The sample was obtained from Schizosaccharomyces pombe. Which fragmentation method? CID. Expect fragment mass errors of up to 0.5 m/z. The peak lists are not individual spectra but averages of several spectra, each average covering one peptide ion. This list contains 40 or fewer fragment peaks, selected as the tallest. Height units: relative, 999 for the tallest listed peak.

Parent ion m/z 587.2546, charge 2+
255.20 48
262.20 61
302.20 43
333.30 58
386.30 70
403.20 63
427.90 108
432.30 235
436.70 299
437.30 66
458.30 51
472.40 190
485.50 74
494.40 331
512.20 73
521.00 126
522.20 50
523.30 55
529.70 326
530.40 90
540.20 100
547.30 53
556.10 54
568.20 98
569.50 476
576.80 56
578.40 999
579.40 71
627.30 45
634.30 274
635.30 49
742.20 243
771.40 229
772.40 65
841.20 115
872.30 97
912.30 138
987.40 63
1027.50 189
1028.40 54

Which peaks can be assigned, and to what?
- p-H2O^2+, 578.40
- y9^2+, 494.40
- y10^2+, 529.70
- y8^2+, 436.70
- y6, 634.30
- b7, 742.20
- y4, 432.30
- y7, 771.40
- b10, 1027.50
- b9, 912.30
- y10-H2O^2+, 521.00
- b8, 841.20
- y8-H2O^2+, 427.90
- b5, 540.20
- y8, 872.30
- a5, 512.20
- y7 M+1, 772.40
- b4, 403.20
- y9, 987.40
- y2, 262.20
- y3, 333.30
- b10 M+1, 1028.40
- y5, 547.30
- y6 M+1, 635.30
- b6, 627.30
- b3, 302.20

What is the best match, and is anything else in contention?
DADTHSDVADK, 99%

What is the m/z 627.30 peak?
The identity of the m/z 627.30 peak is b6: the first 6 residues (DADTHS), charge 1+.